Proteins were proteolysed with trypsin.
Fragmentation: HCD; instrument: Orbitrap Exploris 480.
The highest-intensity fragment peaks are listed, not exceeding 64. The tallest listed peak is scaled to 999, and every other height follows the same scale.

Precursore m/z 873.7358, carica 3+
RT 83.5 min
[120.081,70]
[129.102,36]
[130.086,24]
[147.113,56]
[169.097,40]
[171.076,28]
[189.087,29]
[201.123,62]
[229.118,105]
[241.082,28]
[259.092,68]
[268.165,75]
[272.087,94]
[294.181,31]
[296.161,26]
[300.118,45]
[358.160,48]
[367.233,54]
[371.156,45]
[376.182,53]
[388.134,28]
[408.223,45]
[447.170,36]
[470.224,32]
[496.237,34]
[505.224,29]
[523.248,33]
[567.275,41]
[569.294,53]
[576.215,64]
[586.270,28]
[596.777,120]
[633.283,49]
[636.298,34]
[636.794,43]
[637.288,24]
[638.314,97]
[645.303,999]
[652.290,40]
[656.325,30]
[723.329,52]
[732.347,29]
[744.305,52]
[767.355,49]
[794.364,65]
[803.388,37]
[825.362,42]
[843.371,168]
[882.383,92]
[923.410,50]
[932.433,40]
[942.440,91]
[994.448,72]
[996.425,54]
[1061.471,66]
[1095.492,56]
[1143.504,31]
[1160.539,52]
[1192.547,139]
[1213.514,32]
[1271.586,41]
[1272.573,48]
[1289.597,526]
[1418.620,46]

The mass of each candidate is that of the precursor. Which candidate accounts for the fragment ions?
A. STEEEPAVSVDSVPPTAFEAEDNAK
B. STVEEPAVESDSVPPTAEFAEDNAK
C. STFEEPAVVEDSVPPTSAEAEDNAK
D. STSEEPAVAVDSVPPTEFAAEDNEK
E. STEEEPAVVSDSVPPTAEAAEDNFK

Answer: E

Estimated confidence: 0.99
What each peak is: 147.113 y1, 294.181 y2, 408.223 y3, 523.248 y4, 652.290 y5, 723.329 y6, 794.364 y7, 923.410 y8, 994.448 y9, 1095.492 y10, 1192.547 y11, 596.777 y11^2+, 1289.597 y12, 645.303 y12^2+, 189.087 b2, 447.170 b4, 576.215 b5, 744.305 b7, 843.371 b8, 942.440 b9, 129.102 y1-H2O, 130.086 y1-NH3, 1271.586 y12-H2O, 1272.573 y12-NH3, 636.298 y12-H2O^2+, 636.794 y12-NH3^2+, 171.076 b2-H2O, 300.118 b3-H2O, 825.362 b8-H2O, 1213.514 b12-H2O, 169.097 int. PA, 241.082 int. EE-H2O, 259.092 int. EE, 268.165 int. PAV, 296.161 int. PPT, 367.233 int. PAVV, 388.134 int. EEE, 470.224 int. PTAEA, 496.237 int. PPTAE, 567.275 int. PPTAEA, 569.294 int. PAVVSD, 120.081 imm F